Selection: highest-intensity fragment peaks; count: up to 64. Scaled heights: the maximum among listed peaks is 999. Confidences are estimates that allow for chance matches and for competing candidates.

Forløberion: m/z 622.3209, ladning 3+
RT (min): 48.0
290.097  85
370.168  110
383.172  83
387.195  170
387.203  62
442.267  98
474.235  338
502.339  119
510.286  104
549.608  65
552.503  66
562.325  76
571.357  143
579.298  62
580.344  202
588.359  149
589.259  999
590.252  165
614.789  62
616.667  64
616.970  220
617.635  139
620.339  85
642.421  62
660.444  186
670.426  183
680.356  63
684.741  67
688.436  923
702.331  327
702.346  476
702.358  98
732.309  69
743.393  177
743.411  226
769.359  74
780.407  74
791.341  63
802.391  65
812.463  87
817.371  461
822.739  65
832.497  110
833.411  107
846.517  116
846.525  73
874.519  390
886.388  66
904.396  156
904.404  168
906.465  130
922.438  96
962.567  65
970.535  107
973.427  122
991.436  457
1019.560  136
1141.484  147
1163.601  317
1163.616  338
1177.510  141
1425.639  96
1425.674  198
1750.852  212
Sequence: KILFSVWSSDLDSPDR (very strong)
Molecular formula: C84H129N21O27
Explained intensity: 53%
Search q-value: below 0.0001
Species: Chryseobacterium nematophagum
Ion assignments: int(SSD) = 290.10 | y3-NH3 = 370.17 | y3 = 387.20 | y4 = 474.24 | b4 = 502.34 | b5-H2O = 571.36 | y5 = 589.26 | a6 = 660.44 | b6-H2O = 670.43 | b6 = 688.44 | y6 = 702.35 | y7 = 817.37 | a7 = 846.53 | b7 = 874.52 | y8-H2O = 886.39 | y8 = 904.40 | y9-H2O = 973.43 | y9 = 991.44 | b10 = 1163.62 | y10 = 1177.51

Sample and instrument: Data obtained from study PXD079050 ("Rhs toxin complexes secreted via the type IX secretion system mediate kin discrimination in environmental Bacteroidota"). This sample is of Chryseobacterium nematophagum origin. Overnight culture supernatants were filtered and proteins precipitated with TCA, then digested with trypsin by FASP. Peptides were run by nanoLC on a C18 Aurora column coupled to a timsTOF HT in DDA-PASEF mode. Conditions of this sample: material: culture supernatant (secreted proteins); genotype: wild type; time: overnight culture; extract: TCA precipitation. Proteins were digested with trypsin. The instrument used was timsTOF HT.